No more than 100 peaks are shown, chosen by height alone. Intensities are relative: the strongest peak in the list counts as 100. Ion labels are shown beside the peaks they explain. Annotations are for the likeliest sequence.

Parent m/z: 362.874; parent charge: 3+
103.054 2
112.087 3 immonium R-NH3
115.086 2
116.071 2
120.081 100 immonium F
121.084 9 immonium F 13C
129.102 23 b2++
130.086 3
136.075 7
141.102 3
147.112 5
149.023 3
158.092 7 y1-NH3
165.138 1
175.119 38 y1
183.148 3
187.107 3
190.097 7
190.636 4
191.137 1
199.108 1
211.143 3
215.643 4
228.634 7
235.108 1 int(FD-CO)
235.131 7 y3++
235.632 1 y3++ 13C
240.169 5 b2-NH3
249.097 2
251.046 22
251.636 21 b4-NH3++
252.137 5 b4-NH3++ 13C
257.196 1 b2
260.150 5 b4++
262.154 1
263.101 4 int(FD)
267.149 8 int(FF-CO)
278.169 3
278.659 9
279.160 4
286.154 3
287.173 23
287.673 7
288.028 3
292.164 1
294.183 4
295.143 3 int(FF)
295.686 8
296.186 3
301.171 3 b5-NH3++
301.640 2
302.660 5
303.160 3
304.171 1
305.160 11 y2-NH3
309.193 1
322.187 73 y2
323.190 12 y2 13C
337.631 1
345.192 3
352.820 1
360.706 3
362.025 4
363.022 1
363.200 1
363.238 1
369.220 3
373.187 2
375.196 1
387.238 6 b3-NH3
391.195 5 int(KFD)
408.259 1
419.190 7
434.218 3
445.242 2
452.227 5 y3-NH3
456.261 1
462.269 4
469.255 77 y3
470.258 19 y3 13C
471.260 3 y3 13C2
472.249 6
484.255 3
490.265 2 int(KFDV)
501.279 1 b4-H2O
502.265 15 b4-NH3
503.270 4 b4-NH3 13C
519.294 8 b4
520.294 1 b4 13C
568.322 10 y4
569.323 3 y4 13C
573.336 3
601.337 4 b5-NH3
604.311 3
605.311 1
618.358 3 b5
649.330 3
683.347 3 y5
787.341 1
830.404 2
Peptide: KKFDVFFR
Estimated probability: 99%
Mods: none; Share of listed intensity explained: 69%; Backbone bonds with an ion: 6 of 7; Protein match: Dynein axonemal heavy chain 3 (DNAH3, Q8TD57); Residues: 1973-1980; Measured neutral mass: 1085.600 Da; Order not fixed by the main ion series: none

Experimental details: The analysed material came from Homo sapiens. Recorded for this sample: material: ejaculated spermatozoa. Cleavage enzyme: trypsin. Fragmentation = HCD.